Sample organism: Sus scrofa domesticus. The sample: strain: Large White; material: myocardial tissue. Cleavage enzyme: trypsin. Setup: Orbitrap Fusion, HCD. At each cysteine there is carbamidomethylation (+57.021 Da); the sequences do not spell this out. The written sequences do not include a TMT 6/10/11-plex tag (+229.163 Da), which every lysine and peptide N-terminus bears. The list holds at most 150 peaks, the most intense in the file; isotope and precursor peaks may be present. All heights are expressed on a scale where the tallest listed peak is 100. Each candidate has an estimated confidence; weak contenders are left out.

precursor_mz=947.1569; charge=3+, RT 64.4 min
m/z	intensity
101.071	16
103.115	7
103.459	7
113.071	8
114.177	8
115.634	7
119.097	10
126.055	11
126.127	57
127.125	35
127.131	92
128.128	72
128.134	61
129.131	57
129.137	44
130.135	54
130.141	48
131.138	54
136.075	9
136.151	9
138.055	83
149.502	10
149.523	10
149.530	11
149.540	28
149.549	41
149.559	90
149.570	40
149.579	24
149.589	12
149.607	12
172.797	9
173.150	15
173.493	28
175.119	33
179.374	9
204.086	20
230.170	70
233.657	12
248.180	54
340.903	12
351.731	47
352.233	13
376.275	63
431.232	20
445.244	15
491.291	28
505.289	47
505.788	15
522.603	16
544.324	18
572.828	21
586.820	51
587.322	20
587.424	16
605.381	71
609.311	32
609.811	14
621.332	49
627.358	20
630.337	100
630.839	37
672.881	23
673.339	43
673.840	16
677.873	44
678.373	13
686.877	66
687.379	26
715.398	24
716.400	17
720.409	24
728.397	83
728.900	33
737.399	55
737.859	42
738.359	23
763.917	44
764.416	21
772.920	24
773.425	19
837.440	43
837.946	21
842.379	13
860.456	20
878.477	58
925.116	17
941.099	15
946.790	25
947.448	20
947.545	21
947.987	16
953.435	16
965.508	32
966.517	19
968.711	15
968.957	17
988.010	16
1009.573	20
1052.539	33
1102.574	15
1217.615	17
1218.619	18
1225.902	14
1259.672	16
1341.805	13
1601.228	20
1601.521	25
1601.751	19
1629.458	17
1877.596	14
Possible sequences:
1. KDSGYYSLTAENSSGTDTQK 0.99
Theoretical neutral mass: 2838.4492 Da
Precursor mass error: -0.1 ppm
Backbone bonds with an ion: 15 of 19
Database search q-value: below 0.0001
Annotation:
- Q immonium, 101.071
- reporter ion, 126.127
- reporter ion, 127.125
- reporter ion, 127.131
- reporter ion, 128.128
- reporter ion, 128.134
- reporter ion, 129.131
- reporter ion, 129.137
- reporter ion, 130.135
- reporter ion, 130.141
- reporter ion, 131.138
- Y immonium, 136.075
- whole tag, 230.170
- b2^2, 351.731
- b2^2 iso1, 352.233
- y1, 376.275
- y6-17^2, 431.232
- b5^2, 505.289
- b5^2 iso1, 505.788
- b6^2, 586.820
- b6^2 iso1, 587.322
- b1, 587.424
- y3, 605.381
- b7-18^2, 621.332
- b7^2, 630.337
- b7^2 iso1, 630.839
- b8-18^2, 677.873
- b8-18^2 iso1, 678.373
- b8^2, 686.877
- b8^2 iso1, 687.379
- y4, 720.409
- b9-18^2, 728.397
- b9-18^2 iso1, 728.900
- b9^2, 737.399
- b10-18^2, 763.917
- b10-18^2 iso1, 764.416
- b10^2, 772.920
- b10^2 iso1, 773.425
- b11^2, 837.440
- b11^2 iso1, 837.946
- y6, 878.477
- y7, 965.508
- y7 iso1, 966.517
- b5, 1009.573
- y8, 1052.539
- b7, 1259.672